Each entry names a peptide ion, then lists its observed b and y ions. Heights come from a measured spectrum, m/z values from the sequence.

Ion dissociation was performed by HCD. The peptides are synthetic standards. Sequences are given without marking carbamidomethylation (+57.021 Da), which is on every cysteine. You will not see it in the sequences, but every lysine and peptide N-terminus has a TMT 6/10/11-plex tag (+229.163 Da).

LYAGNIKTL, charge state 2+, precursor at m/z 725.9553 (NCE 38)
343.254 100 b1
506.318 50 b2
577.355 28 b3
590.407 44 y3
609.884 48 b7 2+
634.376 12 b4
660.408 18 b8 2+
703.492 14 y4
748.419 39 b5
817.534 10 y5
861.503 22 b6
874.556 29 y6
945.593 31 y7
1108.656 42 y8

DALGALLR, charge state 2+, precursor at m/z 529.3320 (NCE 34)
175.119 88 y1
288.203 4 y2
345.197 33 b1
416.234 15 b2
472.324 2 y4
586.340 24 b4
642.430 12 y6
657.377 97 b5
713.467 57 y7
770.461 100 b6
883.545 35 b7

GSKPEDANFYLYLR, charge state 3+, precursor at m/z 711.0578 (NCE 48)
175.119 89 y1
287.192 20 b1
288.203 16 y2
366.244 19 b3 2+
374.224 23 b2
451.266 9 y3
479.292 13 b5 2+
536.806 94 b6 2+
564.350 9 y4
572.324 24 b7 2+
629.346 100 b8 2+
702.880 16 b9 2+
727.414 9 y5
731.482 4 b3
874.482 5 y6
988.525 5 y7
1059.562 30 y8
1072.604 4 b6
1174.589 6 y9
1257.684 3 b8
1303.632 3 y10
1400.684 9 y11

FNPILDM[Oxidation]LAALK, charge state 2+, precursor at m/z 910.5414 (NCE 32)
376.276 60 y1
377.239 44 b1
489.360 33 y2
491.282 100 b2
560.397 33 y3
588.334 10 b3
631.434 30 y4
665.404 5 y10 2+
701.418 31 b4
722.426 2 y11 2+
744.518 14 y5
814.502 27 b5
891.553 23 y6
929.529 60 b6
1006.580 12 y7
1076.565 7 b7
1119.665 13 y8
1189.649 6 b8
1260.686 11 b9
1329.801 22 y10
1331.723 11 b10
1443.844 10 y11
1444.807 15 b11

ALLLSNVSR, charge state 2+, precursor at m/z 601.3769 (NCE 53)
175.119 48 y1
262.151 11 y2
301.207 82 b1
361.219 5 y3
414.291 100 b2
475.262 4 y4
527.375 78 b3
562.294 5 y5
640.460 23 b4
675.378 4 y6
727.492 7 b5
788.462 2 y7
841.534 4 b6

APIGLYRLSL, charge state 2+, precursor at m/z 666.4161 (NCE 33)
132.102 1 y1
219.134 7 y2
301.207 100 b1
332.218 2 y3
398.260 2 b2
488.319 1 y4
500.811 24 b7 2+
511.344 6 b3
516.316 5 y9 2+
557.353 5 b8 2+
568.366 5 b4
600.869 9 b9 2+
681.450 14 b5
821.488 5 y7
844.513 3 b6
934.572 1 y8
1031.625 35 y9

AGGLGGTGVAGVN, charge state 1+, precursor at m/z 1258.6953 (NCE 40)
133.061 7 y1
232.129 2 y2
301.207 46 b1
358.229 39 b2
415.250 100 b3
528.334 44 b4
585.356 41 b5
642.377 36 b6
743.425 29 b7
800.446 62 b8
899.515 21 b9
970.552 10 b10
1027.573 7 b11

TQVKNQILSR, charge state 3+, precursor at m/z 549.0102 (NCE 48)
175.119 100 y1
262.151 23 y2
331.218 38 b1
375.235 20 y3
458.305 42 b4 2+
459.276 65 b2
488.319 13 y4
515.326 46 b5 2+
544.343 6 y7 2+
558.345 26 b3
579.356 37 b6 2+
593.877 2 y8 2+
616.378 7 y5
635.898 4 b7 2+
657.906 2 y9 2+
730.421 11 y6
735.956 2 b9 2+
1087.678 2 y7
1186.747 1 y8

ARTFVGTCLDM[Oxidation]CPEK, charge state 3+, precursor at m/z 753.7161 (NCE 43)
229.158 4 b2 2+
279.682 4 b3 2+
301.207 7 b1
301.689 14 y3 2+
353.216 6 b4 2+
376.276 90 y1
381.704 1 y4 2+
402.750 3 b5 2+
431.261 7 b6 2+
457.308 6 b2
481.785 8 b7 2+
505.318 42 y2
561.800 29 b8 2+
602.371 100 y3
618.342 7 b9 2+
675.856 47 b10 2+
705.424 4 b4
762.402 13 y4
804.493 4 b5
861.514 5 b6
962.562 4 b7
1122.593 3 b8
1350.704 7 b10

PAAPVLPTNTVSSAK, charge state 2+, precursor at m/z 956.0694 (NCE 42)
327.223 4 b1
376.276 25 y1
398.260 100 b2
447.313 12 y2
469.297 69 b3
534.345 11 y3
566.350 10 b4
621.377 16 y4
665.418 22 b5
720.445 4 y5
778.502 10 b6
821.493 3 y6
935.536 2 y7
1036.584 1 y8
1133.636 8 y9
1246.720 1 y10

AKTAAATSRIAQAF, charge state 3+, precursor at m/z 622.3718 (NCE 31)
166.086 45 y1
237.123 36 y2
301.207 17 b1
329.736 38 b2 2+
380.260 43 b3 2+
415.779 100 b4 2+
451.297 64 b5 2+
486.816 47 b6 2+
537.340 26 b7 2+
580.856 11 b8 2+
658.906 11 b9 2+
750.967 15 b11 2+
782.954 19 y13 2+
814.996 36 b12 2+
850.515 21 b13 2+
893.484 15 y8
964.521 19 y9
1035.558 32 y10
1106.595 9 y11
1207.643 15 y12

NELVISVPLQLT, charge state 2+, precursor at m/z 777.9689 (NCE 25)
120.066 2 y1
233.150 6 y2
361.208 9 y3
473.256 1 b2
571.345 95 y5
586.340 5 b3
670.413 3 y6
685.408 16 b4
757.445 1 y7
798.492 26 b5
870.529 2 y8
885.524 28 b6
984.593 100 b7
1194.729 13 b9
1322.788 6 b10

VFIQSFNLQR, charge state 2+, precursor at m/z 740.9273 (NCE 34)
175.119 55 y1
303.178 8 y2
329.239 99 b1
416.262 10 y3
476.307 50 b2
530.305 5 y4
589.391 40 b3
677.373 9 y5
717.450 42 b4
764.405 29 y6
804.482 30 b5
892.464 30 y7
951.550 18 b6
1005.548 32 y8
1065.593 28 b7
1152.616 100 y9
1178.677 12 b8
1306.736 19 b9

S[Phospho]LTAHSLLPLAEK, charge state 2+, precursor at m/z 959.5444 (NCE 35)
376.276 46 y1
397.169 8 b1
505.318 16 y2
510.260 2 b7 2+
576.355 18 y3
618.879 3 y9 2+
682.337 2 b4
689.440 4 y4
786.492 100 y5
819.396 2 b5
899.576 25 y6
1012.660 11 y7
1099.692 20 y8
1132.596 2 b8
1236.751 11 y9
1307.788 5 y10
1408.836 4 y11